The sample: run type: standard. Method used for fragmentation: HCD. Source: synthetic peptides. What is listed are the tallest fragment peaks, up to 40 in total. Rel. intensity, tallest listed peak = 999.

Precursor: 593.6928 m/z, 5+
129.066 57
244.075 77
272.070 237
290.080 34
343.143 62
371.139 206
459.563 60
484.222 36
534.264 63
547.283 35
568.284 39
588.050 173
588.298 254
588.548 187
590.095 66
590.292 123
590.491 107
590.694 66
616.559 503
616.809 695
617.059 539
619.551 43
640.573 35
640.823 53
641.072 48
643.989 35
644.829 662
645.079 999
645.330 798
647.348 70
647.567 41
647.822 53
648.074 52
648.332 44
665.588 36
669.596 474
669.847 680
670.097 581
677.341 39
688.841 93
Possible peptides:
1) EC[Carbamidomethyl]VLNYRFQLQHPGFQHYLQSSGR, 60%
Peak identities: 272.070 [b2-H2O+]; 290.080 [b2+]; 371.139 [b3-H2O+]; 459.563 [y12+++]; 484.222 [b4-H2O+]; 534.264 [y5+]; 590.095 [precursor-H2O^5]; 590.292 [precursor-NH3^5]; 590.491 [precursor-NH3^5 iso1]; 590.694 [precursor-NH3^5 iso2]; 647.348 [y6+]; 677.341 [y17+++]; 688.841 [y12++]